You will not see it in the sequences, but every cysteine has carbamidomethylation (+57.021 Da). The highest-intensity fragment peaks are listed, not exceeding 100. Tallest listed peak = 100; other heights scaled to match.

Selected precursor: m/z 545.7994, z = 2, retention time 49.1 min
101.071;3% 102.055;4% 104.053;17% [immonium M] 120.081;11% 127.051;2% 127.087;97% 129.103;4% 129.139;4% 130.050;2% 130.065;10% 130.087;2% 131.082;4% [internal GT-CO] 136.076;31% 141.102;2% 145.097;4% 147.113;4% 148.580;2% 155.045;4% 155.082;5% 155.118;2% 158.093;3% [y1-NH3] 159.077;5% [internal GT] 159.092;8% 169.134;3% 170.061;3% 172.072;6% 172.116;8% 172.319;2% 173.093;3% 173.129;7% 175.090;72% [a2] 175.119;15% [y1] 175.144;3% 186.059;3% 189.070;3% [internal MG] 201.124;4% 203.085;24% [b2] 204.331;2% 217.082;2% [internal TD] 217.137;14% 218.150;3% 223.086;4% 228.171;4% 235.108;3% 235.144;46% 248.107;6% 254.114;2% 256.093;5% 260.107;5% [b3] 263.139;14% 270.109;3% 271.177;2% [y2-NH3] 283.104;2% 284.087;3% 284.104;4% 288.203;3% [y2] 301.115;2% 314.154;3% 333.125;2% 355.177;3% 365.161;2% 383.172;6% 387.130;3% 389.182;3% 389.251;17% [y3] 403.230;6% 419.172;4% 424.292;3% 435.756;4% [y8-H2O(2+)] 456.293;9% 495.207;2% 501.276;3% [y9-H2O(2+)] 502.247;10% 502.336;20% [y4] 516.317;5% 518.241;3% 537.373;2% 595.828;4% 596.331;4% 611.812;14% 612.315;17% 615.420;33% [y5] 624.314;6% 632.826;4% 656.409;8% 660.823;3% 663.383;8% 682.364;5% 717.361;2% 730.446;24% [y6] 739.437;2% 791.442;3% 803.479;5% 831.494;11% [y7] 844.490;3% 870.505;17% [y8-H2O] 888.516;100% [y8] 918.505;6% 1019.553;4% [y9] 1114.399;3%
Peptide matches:
1) AMGTDLLTIR: 99%
PTMs: none
Monoisotopic mass: 1089.5852 Da
Error: -0.9 ppm
Explained intensity: 43%
Bonds covered: 9 of 9
Source protein: Conserved protein (Rv1871c, P95144)
Position in protein: 116-125
Species: Mycobacterium tuberculosis
Observed mass: 1089.584 Da
Order taken from the database: none

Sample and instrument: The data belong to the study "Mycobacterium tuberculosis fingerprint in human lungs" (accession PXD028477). The study's record names Homo sapiens and Mycobacterium tuberculosis H37Rv. Experimental condition: material: exhaled breath condensate; extract: total protein, trypsin digest. Digestion protease: trypsin. Instrument of acquisition: Q Exactive HF-X.